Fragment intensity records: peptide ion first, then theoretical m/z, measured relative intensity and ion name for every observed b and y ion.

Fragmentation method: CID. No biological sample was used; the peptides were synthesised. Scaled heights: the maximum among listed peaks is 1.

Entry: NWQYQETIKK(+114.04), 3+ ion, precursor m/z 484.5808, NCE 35
- 251.671 : 0.020 <y3^2>
- 261.156 : 0.060 <y1>
- 301.130 : 0.220 <b2>
- 302.195 : 0.070 <y4^2>
- 366.716 : 0.020 <y5^2>
- 389.251 : 0.110 <y2>
- 429.188 : 0.090 <b3>
- 430.745 : 0.070 <y6^2>
- 502.335 : 0.100 <y3>
- 512.277 : 0.240 <y7^2>
- 576.306 : 0.440 <y8^2>
- 592.251 : 0.070 <b4>
- 596.293 : 0.030 <b9^2>
- 603.382 : 0.170 <y4>
- 669.346 : 1.000 <y9^2>
- 720.310 : 0.040 <b5>
- 732.425 : 0.100 <y5>
- 849.353 : 0.020 <b6>
- 860.484 : 0.010 <y6>

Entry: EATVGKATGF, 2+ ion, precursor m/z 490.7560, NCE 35
- 166.086 : 0.286 <y1>
- 390.716 : 0.714 <y8^2>
- 408.217 : 1.000 <b9^2>
- 426.235 : 1.000 <y9^2>
- 458.225 : 0.571 <b5>
- 780.425 : 0.428 <y8>
- 815.426 : 0.143 <b9>

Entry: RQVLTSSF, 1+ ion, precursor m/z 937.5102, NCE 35
- 285.167 : 0.150 <b2>
- 340.150 : 0.030 <y3>
- 384.235 : 0.060 <b3>
- 497.319 : 0.310 <b4>
- 554.282 : 0.120 <y5>
- 598.367 : 0.340 <b5>
- 653.350 : 0.040 <y6>
- 685.399 : 0.180 <b6>
- 772.431 : 1.000 <b7>
- 781.409 : 0.210 <y7>

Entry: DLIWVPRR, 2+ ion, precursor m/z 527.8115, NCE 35
- 175.119 : 0.070 <y1>
- 229.118 : 0.110 <b2>
- 264.174 : 0.010 <y4^2>
- 342.202 : 0.080 <b3>
- 357.214 : 0.110 <y5^2>
- 413.756 : 0.110 <y6^2>
- 428.273 : 0.210 <y3>
- 470.298 : 1.000 <y7^2>
- 627.350 : 0.030 <b5>
- 713.421 : 0.140 <y5>
- 826.505 : 0.010 <y6>
- 880.504 : 0.080 <b7>

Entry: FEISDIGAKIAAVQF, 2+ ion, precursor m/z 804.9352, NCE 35
- 277.118 : 0.280 <b2>
- 294.145 : 0.270 <y2>
- 390.202 : 0.060 <b3>
- 393.213 : 0.100 <y3>
- 464.250 : 0.140 <y4>
- 477.234 : 0.030 <b4>
- 535.287 : 0.080 <y5>
- 566.822 : 0.020 <y11^2>
- 573.314 : 0.050 <b11^2>
- 592.261 : 0.130 <b5>
- 608.832 : 0.120 <b12^2>
- 610.338 : 0.010 <y12^2>
- 648.372 : 0.120 <y6>
- 658.366 : 0.360 <b13^2>
- 666.880 : 0.150 <y13^2>
- 705.345 : 0.280 <b6>
- 722.396 : 0.920 <b14^2>
- 731.401 : 0.060 <y14^2>
- 762.367 : 0.100 <b7>
- 776.466 : 0.210 <y7>
- 833.404 : 0.180 <b8>
- 847.504 : 0.100 <y8>
- 904.525 : 0.500 <y9>
- 961.499 : 0.120 <b9>
- 1017.609 : 0.090 <y10>
- 1074.583 : 0.190 <b10>
- 1132.636 : 0.060 <y11>
- 1145.620 : 0.550 <b11>
- 1216.657 : 0.380 <b12>
- 1219.668 : 0.090 <y12>
- 1315.726 : 1.000 <b13>
- 1332.752 : 0.040 <y13>

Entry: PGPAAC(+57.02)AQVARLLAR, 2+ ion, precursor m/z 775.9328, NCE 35
- 246.156 : 0.050 <y2>
- 252.134 : 0.090 <b3>
- 323.171 : 0.200 <b4>
- 359.240 : 0.140 <y3>
- 394.208 : 0.320 <b5>
- 399.769 : 0.050 <y7^2>
- 463.798 : 0.130 <y8^2>
- 472.324 : 0.270 <y4>
- 499.317 : 0.100 <y9^2>
- 540.274 : 0.190 <b11^2>
- 554.239 : 0.180 <b6>
- 579.332 : 0.110 <y10^2>
- 596.816 : 0.350 <b12^2>
- 614.851 : 0.090 <y11^2>
- 625.276 : 0.190 <b7>
- 628.425 : 0.200 <y5>
- 650.369 : 0.090 <y12^2>
- 653.358 : 0.470 <b13^2>
- 688.877 : 0.420 <b14^2>
- 699.462 : 0.780 <y6>
- 727.406 : 0.600 <y14^2>
- 753.335 : 0.770 <b8>
- 798.531 : 0.160 <y7>
- 852.403 : 0.170 <b9>
- 923.440 : 0.120 <b10>
- 926.589 : 0.110 <y8>
- 997.627 : 0.160 <y9>
- 1079.542 : 0.250 <b11>
- 1157.657 : 0.080 <y10>
- 1192.625 : 0.360 <b12>
- 1228.694 : 0.070 <y11>
- 1299.731 : 0.010 <y12>
- 1305.710 : 0.160 <b13>
- 1376.747 : 1.000 <b14>
- 1396.784 : 0.020 <y13>

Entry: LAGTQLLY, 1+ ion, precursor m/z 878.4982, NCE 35
- 343.198 : 0.029 <b4>
- 408.249 : 0.043 <y3>
- 471.256 : 0.145 <b5>
- 536.308 : 0.043 <y4>
- 584.340 : 0.464 <b6>
- 694.377 : 0.014 <y6>
- 697.424 : 1.000 <b7>

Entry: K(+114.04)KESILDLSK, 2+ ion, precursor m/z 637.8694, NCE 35
- 234.145 : 0.250 <y2>
- 288.174 : 0.070 <y5^2>
- 344.716 : 0.010 <y6^2>
- 347.229 : 0.510 <y3>
- 371.240 : 0.370 <b2>
- 388.232 : 0.010 <y7^2>
- 407.245 : 0.030 <b6^2>
- 452.753 : 0.030 <y8^2>
- 462.256 : 0.250 <y4>
- 464.759 : 0.190 <b7^2>
- 500.283 : 0.170 <b3>
- 516.800 : 0.080 <y9^2>
- 521.301 : 0.170 <b8^2>
- 564.817 : 0.130 <b9^2>
- 575.340 : 0.260 <y5>
- 587.315 : 0.080 <b4>
- 688.424 : 0.080 <y6>
- 700.399 : 0.190 <b5>
- 775.456 : 0.400 <y7>
- 813.483 : 0.270 <b6>
- 904.499 : 0.820 <y8>
- 928.510 : 1.000 <b7>
- 1032.594 : 0.120 <y9>
- 1041.594 : 0.420 <b8>
- 1128.626 : 0.280 <b9>